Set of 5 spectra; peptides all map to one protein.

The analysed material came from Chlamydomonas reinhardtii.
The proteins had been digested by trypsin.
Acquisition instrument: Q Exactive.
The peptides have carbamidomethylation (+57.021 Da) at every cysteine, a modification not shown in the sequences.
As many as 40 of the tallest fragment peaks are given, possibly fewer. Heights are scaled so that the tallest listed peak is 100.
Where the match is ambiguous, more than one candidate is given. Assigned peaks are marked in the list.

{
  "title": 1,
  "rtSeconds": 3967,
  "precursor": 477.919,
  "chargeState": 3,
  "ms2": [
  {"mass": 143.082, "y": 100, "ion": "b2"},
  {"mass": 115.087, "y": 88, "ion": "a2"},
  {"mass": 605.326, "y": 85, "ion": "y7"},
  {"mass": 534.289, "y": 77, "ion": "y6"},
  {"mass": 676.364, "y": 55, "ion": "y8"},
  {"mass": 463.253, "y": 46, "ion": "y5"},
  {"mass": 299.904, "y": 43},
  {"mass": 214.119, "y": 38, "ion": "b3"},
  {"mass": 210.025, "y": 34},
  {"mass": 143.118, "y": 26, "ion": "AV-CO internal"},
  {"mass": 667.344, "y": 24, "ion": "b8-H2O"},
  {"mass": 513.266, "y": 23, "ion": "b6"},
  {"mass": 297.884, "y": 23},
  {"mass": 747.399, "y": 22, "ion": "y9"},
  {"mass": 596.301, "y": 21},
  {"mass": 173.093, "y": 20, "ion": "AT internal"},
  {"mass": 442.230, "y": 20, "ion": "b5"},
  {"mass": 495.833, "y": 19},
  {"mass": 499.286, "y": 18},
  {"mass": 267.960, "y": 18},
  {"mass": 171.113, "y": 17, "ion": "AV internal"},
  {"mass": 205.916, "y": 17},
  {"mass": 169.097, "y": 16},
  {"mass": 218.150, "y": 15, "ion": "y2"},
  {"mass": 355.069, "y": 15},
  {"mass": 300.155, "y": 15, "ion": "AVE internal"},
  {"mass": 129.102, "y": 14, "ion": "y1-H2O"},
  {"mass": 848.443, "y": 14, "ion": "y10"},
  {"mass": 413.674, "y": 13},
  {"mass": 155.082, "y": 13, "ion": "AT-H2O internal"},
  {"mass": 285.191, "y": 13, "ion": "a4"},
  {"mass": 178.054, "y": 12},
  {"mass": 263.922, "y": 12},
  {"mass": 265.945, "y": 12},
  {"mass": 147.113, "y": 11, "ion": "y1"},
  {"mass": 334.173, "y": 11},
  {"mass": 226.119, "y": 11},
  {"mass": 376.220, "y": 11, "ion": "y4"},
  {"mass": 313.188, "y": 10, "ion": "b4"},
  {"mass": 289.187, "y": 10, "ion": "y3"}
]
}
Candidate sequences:
1) AAAVEAATAAAASSAAK (99%)

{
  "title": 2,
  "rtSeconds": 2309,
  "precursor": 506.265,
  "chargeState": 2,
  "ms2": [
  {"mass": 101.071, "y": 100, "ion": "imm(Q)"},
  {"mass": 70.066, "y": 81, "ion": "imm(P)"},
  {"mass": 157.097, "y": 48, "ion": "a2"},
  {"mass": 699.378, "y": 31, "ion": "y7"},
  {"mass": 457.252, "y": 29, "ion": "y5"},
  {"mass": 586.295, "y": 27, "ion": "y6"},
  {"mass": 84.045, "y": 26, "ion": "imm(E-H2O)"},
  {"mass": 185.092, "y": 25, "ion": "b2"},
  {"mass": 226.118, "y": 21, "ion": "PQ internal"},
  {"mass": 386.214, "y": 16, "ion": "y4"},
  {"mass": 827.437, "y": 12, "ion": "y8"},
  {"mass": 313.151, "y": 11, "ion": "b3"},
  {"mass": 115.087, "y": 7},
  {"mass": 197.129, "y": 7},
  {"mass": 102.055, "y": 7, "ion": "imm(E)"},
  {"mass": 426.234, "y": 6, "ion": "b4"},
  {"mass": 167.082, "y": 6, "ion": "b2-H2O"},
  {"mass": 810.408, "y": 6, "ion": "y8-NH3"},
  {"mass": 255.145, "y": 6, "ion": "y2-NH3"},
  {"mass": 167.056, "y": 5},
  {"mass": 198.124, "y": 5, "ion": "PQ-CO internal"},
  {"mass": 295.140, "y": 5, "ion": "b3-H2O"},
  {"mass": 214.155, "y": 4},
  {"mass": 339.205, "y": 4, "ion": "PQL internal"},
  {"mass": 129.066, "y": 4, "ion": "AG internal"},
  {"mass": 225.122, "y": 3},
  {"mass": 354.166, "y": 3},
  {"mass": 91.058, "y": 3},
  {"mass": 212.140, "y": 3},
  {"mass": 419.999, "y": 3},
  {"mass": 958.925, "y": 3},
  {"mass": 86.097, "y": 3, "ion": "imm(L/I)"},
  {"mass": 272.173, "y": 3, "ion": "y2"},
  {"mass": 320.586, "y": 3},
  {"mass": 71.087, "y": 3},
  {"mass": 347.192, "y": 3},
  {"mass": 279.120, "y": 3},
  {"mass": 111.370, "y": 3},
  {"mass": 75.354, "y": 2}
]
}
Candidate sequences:
1) SPQLEAGGPR (99%)

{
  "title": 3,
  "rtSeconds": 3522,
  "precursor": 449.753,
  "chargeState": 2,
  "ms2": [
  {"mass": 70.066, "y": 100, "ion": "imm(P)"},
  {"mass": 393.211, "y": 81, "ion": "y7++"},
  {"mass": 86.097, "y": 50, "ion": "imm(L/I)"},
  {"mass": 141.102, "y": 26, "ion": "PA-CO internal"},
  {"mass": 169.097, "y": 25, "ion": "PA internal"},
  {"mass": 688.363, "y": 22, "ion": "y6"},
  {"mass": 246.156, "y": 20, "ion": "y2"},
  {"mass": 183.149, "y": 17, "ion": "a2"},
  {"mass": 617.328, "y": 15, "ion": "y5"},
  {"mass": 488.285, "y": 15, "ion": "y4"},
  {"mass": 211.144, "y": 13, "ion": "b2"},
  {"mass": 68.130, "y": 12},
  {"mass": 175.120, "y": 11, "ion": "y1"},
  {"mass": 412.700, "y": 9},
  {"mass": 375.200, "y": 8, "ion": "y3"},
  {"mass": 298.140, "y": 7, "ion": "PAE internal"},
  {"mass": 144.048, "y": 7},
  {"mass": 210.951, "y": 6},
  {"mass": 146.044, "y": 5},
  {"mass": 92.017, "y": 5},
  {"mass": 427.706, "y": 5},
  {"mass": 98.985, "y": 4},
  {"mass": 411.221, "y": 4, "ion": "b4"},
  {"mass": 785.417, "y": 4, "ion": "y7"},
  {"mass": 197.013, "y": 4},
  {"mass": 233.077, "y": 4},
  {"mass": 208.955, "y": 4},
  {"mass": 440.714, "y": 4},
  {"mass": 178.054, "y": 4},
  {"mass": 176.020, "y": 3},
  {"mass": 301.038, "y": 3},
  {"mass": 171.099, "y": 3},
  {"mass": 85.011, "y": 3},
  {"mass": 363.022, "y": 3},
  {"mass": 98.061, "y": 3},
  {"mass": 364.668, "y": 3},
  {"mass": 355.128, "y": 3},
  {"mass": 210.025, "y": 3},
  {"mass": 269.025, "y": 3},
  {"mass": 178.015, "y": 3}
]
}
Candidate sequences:
1) LPAELEAR (99%)

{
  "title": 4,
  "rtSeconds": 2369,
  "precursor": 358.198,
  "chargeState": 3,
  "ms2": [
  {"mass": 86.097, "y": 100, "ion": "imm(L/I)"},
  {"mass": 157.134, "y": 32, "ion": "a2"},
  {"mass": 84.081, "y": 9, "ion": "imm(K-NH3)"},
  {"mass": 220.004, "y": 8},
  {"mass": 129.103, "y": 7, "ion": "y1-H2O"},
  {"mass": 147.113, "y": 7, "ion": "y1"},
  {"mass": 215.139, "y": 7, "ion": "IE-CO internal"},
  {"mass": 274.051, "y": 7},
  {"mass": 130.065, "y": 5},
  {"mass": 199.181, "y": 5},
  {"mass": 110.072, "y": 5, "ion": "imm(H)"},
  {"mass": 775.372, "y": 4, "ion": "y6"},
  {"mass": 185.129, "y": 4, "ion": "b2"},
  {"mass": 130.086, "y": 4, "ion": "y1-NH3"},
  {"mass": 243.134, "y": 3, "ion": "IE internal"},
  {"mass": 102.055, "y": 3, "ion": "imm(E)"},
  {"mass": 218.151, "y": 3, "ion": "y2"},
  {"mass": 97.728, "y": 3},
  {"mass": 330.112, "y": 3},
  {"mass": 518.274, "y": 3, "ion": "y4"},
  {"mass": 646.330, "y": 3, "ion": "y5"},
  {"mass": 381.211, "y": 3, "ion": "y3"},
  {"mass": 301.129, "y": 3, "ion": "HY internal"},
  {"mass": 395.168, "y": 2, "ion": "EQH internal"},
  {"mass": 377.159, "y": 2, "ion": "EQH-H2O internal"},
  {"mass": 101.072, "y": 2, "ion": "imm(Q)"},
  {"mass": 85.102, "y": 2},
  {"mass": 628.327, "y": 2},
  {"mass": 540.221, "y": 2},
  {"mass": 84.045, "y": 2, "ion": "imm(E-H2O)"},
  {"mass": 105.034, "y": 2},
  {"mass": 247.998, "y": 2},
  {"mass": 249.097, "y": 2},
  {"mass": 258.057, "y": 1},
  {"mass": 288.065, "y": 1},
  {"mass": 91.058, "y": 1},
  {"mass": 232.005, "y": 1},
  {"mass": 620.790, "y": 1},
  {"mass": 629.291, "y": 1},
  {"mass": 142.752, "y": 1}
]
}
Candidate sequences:
1) ALIEQHYAK (99%)

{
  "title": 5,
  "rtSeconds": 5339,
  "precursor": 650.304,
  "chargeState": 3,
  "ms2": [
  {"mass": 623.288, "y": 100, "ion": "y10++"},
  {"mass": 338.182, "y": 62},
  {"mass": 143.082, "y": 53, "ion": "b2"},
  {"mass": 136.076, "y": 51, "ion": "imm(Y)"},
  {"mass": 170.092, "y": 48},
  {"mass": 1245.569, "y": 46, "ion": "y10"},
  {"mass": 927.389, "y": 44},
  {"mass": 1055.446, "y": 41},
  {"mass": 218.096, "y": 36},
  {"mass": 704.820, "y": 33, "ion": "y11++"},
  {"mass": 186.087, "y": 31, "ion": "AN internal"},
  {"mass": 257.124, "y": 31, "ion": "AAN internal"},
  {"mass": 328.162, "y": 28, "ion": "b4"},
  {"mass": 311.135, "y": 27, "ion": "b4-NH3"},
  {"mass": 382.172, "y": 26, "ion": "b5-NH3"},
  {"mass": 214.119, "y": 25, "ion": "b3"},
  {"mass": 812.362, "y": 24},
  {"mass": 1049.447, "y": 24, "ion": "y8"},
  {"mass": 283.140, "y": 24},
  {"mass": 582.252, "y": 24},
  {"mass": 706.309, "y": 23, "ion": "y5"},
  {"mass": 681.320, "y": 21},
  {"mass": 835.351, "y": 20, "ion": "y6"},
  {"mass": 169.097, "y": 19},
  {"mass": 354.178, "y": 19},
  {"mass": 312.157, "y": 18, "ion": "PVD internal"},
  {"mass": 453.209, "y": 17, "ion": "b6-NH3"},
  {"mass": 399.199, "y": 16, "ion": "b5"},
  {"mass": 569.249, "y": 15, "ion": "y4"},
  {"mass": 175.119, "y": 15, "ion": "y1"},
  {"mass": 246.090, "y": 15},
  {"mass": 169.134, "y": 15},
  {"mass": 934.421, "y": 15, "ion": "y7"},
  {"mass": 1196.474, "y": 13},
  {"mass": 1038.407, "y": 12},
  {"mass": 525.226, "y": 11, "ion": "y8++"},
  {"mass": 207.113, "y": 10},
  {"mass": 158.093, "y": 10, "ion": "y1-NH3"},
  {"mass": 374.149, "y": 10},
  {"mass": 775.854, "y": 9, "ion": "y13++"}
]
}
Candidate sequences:
1) AAANAAAYPVDVEHSFCR (99%)
Looks chimeric with: NMQDMVEDYR [z=2] - b2 246.090, y2 338.182, b3 374.149, y4 582.252, y5 681.320, y6 812.362, y7 927.389, y8 1055.446

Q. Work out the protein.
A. Uncharacterized protein (CHLRE_16g650700v5, A0A2K3CST5).

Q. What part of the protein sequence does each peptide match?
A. SPQLEAGGPR (134-143), AAAVEAATAAAASSAAK (272-288), LPAELEAR (297-304), ALIEQHYAK (632-640), AAANAAAYPVDVEHSFCR (821-838).

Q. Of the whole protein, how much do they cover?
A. That is 62 of 883 residues, so 7%.